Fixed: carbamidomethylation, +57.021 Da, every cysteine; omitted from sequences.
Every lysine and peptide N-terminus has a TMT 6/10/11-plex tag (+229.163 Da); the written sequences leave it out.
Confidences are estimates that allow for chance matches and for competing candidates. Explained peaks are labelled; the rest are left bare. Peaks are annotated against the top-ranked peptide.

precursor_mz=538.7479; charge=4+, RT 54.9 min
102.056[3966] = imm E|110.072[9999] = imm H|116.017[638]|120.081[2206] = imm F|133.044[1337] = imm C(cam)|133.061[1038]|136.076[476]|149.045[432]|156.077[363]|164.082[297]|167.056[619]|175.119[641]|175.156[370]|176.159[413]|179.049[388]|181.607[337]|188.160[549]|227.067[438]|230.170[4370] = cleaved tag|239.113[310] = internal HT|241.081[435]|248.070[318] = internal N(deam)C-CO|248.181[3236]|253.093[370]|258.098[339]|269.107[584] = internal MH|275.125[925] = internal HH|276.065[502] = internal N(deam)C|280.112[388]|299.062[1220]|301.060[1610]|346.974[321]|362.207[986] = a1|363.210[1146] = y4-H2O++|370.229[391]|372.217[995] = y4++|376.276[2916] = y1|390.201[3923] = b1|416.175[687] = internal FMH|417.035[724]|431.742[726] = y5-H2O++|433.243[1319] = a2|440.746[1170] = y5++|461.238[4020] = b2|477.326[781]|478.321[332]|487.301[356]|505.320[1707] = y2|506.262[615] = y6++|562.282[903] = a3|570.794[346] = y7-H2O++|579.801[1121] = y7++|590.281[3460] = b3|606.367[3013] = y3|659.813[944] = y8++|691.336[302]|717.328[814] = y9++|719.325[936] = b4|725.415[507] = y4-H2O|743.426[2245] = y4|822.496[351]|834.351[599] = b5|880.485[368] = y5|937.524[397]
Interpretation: CAEEN(deam)CFMHHTEK, 99%
Modified residues: deamidation on N5 | Elemental formula: C84[13C]8H140N22[15N]2O29S3 | Theoretical neutral mass: 2150.9589 Da | Matched intensity: 76% | Bonds covered: 12 of 12 | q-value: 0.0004 | Neutral mass: 2150.962 Da

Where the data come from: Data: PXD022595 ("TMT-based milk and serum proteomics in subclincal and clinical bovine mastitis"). The sample analysed here came from Bos taurus. The proteins underwent trypsin digestion. Measurements were performed with Q Exactive as the instrument.